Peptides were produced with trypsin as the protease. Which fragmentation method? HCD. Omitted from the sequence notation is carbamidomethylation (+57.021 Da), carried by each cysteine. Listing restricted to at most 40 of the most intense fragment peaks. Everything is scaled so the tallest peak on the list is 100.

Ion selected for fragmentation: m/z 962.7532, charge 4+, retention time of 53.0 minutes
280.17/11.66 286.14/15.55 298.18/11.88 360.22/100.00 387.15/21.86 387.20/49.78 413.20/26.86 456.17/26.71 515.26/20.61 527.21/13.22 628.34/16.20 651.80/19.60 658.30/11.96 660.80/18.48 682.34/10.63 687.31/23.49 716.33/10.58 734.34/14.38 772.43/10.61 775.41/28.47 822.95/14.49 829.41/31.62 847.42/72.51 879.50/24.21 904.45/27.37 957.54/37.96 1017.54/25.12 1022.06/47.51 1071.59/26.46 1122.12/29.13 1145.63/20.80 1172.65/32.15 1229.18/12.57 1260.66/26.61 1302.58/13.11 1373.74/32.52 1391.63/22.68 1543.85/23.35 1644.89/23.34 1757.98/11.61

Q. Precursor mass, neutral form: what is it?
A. Evaluating 4 × (m/z − 1.00728) gives 3846.984 Da.

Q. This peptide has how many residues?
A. Residue count: 36.

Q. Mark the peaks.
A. 387.20 (y3) | 515.26 (y4) | 628.34 (y5) | 775.41 (y6) | 904.45 (y7) | 1017.54 (y8) | 1145.63 (y9) | 1260.66 (y10) | 1373.74 (y11) | 1543.85 (y13) | 772.43 (y13++) | 1644.89 (y14) | 822.95 (y14++) | 1757.98 (y15) | 879.50 (y15++) | 957.54 (y17++) | 1022.06 (y18++) | 1071.59 (y19++) | 1122.12 (y20++) | 1172.65 (y21++) | 1229.18 (y22++) | 298.18 (b3) | 847.42 (b8) | 1391.63 (b14) | 280.17 (b3-H2O) | 682.34 (b7-H2O) | 829.41 (b8-H2O) | 1302.58 (b13-H2O) | 286.14 (internal VEG) | 387.15 (internal PSSD) | 413.20 (internal PSLD)

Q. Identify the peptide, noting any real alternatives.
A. IPSLDSSFPSSDSALTTVEGVITGIIDKLEFLQPDR
Probability: 99%
Competing matches: -